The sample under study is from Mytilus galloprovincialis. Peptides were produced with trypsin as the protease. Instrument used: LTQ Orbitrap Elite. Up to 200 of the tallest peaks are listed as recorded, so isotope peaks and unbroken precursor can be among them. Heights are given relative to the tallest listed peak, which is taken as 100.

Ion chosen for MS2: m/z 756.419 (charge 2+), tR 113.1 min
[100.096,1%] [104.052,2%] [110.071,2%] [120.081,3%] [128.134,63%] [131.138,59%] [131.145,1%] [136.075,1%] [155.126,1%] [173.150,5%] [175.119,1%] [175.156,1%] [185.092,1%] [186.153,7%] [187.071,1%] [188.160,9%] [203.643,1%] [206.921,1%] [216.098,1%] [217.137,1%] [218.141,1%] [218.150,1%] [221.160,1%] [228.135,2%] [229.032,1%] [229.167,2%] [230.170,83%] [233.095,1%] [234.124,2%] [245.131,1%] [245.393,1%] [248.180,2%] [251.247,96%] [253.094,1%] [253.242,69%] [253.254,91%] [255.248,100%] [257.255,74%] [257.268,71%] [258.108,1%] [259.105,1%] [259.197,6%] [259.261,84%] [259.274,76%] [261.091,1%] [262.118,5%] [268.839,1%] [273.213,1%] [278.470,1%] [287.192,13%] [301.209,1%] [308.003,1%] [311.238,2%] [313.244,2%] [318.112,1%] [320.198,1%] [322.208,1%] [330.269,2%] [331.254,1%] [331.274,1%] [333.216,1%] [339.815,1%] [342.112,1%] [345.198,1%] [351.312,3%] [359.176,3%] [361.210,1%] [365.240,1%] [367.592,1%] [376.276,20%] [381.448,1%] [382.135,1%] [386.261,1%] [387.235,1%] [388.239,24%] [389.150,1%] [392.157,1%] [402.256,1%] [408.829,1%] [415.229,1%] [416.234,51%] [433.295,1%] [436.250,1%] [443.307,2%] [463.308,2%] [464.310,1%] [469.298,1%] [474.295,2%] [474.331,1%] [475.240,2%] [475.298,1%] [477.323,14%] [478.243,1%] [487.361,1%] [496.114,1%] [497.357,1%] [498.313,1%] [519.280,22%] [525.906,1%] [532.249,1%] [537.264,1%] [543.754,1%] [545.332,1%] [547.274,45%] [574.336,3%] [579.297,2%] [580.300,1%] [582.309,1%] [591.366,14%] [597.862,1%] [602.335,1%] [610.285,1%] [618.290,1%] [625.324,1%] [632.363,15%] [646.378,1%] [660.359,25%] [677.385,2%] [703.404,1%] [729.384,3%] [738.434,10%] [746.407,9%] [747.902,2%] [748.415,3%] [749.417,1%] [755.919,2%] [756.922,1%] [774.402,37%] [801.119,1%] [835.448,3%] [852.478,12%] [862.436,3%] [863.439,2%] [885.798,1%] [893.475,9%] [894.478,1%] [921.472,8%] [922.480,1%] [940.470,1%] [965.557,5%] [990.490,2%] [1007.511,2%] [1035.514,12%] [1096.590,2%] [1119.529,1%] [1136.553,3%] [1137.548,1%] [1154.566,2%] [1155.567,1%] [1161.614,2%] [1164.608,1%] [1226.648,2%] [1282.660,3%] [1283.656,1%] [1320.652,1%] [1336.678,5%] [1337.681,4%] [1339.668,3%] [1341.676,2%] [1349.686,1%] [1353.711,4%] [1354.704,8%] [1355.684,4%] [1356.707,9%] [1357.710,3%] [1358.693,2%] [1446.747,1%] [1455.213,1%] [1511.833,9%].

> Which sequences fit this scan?
1. [+229.1629]-GEMLNFNTK[+229.1629] (0.99)

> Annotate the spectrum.
104.052 → M immonium
120.081 → F immonium
128.134 → reporter
131.138 → reporter
131.145 → reporter
230.170 → whole tag
259.197 → a1
287.192 → b1
359.176 → internal MLN
361.210 → y4-NH3++
376.276 → y1
388.239 → a2
416.234 → b2
477.323 → y2
519.280 → a3
547.274 → b3
574.336 → y3-NH3
591.366 → y3
632.363 → a4
660.359 → b4
738.434 → y4
746.407 → a5
747.902 → prec-NH3++
774.402 → b5
835.448 → y5-NH3
852.478 → y5
893.475 → a6
894.478 → a6 isotope
921.472 → b6
922.480 → b6 isotope
965.557 → y6
1007.511 → a7
1035.514 → b7
1119.529 → b8-NH3
1136.553 → b8
1137.548 → b8 isotope
1511.833 → prec

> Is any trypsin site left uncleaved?
The peptide contains none.

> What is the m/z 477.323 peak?
The peak at m/z 477.323 is y2: the last 2 residues (TK), charge 1+.

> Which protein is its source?
Uncharacterized protein (MGAL_10B092382B, A0A8B6HP92), residues 477 to 485.

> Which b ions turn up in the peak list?
b1, b2, b3, b4, b5, b6, b7 and b8.